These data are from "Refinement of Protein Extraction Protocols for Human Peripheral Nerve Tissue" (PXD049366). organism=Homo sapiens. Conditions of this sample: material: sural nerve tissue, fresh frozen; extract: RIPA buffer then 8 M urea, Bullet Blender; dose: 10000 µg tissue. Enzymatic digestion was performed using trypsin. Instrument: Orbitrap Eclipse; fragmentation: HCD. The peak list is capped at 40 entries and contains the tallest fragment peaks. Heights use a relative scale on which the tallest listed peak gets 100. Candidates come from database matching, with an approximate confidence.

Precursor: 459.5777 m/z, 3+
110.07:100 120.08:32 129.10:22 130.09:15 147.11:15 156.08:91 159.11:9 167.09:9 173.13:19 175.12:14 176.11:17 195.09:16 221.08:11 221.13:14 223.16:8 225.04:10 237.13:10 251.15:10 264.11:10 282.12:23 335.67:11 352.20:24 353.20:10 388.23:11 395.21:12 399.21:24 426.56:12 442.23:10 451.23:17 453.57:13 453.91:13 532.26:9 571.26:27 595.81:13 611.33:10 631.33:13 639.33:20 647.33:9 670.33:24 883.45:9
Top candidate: VSGHLHVGHTPVH, near certain, 99%
PTMs: none; Chemical formula: C61H93N21O16; Theoretical neutral mass: 1375.7109 Da; Mass error: +0.3 ppm; Cleavages seen: 7 of 12; Neutral mass: 1375.711 Da; Order taken from the database: G3-L5, G8-T10, P11-V12
Interpreted peaks:
y1	156.08
y3	352.20
y6	647.33
y8	883.45
y8++	442.23
y11++	595.81
y12++	639.33
y12+++	426.56
b6	631.33
b12++	611.33
y2-H2O	237.13
a2	159.11
parent-H2O+++	453.57
parent-NH3+++	453.91
int. GH-CO	167.09
int. GH	195.09
int. HL-CO	223.16
int. HL	251.15
int. SGH-H2O	264.11
int. SGH	282.12
int. SGHL	395.21
H immonium	110.07